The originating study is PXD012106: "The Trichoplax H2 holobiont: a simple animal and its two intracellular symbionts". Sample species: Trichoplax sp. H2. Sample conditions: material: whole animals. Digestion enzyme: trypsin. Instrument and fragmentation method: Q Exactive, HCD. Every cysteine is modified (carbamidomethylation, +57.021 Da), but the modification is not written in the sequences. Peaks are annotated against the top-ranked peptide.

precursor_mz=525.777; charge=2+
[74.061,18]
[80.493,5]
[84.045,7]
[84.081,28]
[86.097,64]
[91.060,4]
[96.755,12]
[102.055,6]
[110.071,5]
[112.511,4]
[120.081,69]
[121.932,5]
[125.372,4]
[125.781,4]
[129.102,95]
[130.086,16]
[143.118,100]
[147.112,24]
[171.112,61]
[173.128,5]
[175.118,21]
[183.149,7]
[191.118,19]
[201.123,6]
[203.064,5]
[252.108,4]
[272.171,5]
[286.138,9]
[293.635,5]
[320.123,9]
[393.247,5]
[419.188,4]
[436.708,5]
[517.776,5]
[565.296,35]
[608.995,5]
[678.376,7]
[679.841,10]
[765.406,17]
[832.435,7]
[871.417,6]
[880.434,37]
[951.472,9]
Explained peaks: imm K-NH3 at 84.081, imm L/I at 86.097, imm F at 120.081, y1-H2O at 129.102, y1-NH3 at 130.086, a2 at 143.118, y1 at 147.112, b2 at 171.112, internal-SI-CO at 173.128, internal-SI at 201.123, internal-DS at 203.064, b3 at 286.138, internal-GDF at 320.123, y3 at 393.247, internal-GDFV at 419.188, y5 at 565.296, y6 at 678.376, y7 at 765.406, y8 at 880.434, y9 at 951.472
Best candidate: VADSIGDFVK
Certainty: 99%
PTMs: none; Monoisotopic mass: 1049.5393 Da; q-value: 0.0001; From protein: histidine--tRNA ligase (TRIADDRAFT_58286, B3S1G9); Order not fixed by the main ion series: G6-D7, F8-V9